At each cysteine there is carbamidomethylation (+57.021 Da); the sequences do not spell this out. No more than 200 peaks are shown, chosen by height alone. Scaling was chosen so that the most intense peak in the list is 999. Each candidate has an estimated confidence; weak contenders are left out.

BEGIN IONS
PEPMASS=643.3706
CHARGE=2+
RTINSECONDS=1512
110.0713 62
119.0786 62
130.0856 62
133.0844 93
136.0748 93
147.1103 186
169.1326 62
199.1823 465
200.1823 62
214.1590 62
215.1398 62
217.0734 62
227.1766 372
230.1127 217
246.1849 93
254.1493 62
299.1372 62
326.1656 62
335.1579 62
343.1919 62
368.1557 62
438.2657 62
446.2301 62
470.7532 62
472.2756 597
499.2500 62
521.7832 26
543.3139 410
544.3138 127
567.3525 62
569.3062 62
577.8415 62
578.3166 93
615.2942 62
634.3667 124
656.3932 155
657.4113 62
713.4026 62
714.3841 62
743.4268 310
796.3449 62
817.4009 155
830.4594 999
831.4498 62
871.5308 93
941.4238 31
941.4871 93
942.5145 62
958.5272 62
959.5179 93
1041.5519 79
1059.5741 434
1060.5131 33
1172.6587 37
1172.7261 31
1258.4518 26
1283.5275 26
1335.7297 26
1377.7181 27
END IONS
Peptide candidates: {"LLTQSSLAPEVK": "99%"}
PTMs: none; Formula: C57H100N14O19; Calculated monoisotopic mass: 1284.7289 Da; Precursor error: -1.8 ppm; Explained intensity: 70%; Cleavages seen: 10 of 11; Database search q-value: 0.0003; Order not fixed by the main ion series: P9-E10
Fragment ions: 147.1103 [y1]; 246.1849 [y2]; 472.2756 [y4]; 656.3932 [y6]; 830.4594 [y8]; 958.5272 [y9]; 1059.5741 [y10]; 1172.6587 [y11]; 227.1766 [b2]; 543.3139 [b5]; 743.4268 [b7]; 130.0856 [y1-NH3]; 941.4871 [y9-NH3]; 470.7532 [y9-H2O++]; 1041.5519 [y10-H2O]; 521.7832 [y10-NH3++]; 578.3166 [y11-NH3++]; 438.2657 [b4-H2O]; 199.1823 [a2]; 634.3667 [p-H2O++]; 215.1398 [internal-LT]; 230.1127 [internal-TQ]; 544.3138 [b5 isotope]

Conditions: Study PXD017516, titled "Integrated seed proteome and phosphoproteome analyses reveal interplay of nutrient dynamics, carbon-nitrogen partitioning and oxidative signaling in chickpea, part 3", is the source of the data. Source species: Cicer arietinum. Phenol extraction with methanolic ammonium acetate precipitation, TFE-based in-solution trypsin digestion, TiO2 phosphopeptide enrichment; LC-MS/MS on TripleTOF 6600. Peptides were produced with trypsin as the protease. Source instrument: TripleTOF 6600.